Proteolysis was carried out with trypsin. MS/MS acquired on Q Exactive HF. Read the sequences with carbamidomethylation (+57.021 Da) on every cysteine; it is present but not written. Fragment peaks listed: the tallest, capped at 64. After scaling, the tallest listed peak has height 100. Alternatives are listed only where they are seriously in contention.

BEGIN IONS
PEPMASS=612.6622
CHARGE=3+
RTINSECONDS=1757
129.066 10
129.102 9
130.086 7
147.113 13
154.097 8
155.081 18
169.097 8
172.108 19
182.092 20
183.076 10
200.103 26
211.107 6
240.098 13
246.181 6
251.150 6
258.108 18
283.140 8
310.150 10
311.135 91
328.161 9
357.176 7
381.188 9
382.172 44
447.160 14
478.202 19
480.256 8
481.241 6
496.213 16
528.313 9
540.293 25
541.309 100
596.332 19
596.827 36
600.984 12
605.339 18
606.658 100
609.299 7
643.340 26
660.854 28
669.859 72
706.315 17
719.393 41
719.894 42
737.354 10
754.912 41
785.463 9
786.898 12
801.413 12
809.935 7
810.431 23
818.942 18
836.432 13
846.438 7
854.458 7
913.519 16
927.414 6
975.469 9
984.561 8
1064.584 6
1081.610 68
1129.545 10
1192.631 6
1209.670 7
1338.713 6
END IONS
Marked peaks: y1-H2O (129.102), y1-NH3 (130.086), y1 (147.113), PA internal (169.097), a2 (172.108), b2-H2O (182.092), b2-NH3 (183.076), b2 (200.103), EQ-H2O internal (240.098), y2 (246.181), EQ internal (258.108), PAN internal (283.140), b3-H2O (310.150), b3-NH3 (311.135), b3 (328.161), VEQ internal (357.176), b4-H2O (381.188), b4-NH3 (382.172), b5-H2O (480.256), b5-NH3 (481.241), y5 (528.313), y10++ (541.309), y11-H2O++ (596.332), y11-NH3++ (596.827), y11++ (605.339), precursor-H2O+++ (606.658), b6-H2O (609.299), y12-H2O++ (660.854), y12++ (669.859), y13++ (719.393), y13++ isotope (719.894), b7-H2O (737.354), y14++ (754.912), y7 (785.463), b15-H2O++ (786.898), y15-H2O++ (809.935), y15-NH3++ (810.431), y15++ (818.942), b16-H2O++ (836.432), y16++ (854.458), y8 (913.519), y9 (984.561), y10-NH3 (1064.584), y10 (1081.610), y11 (1209.670), y12 (1338.713)
Top candidate: QAQAVEQPAQTRPANVK
Assignment confidence: near certain, 99%
Monoisotopic mass: 1834.9650 Da
Share of listed intensity explained: 82%
Cleavages seen: 13 of 16
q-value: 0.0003
Observed mass: 1834.965 Da
Order not fixed by the main ion series: T11-R12, P13-N15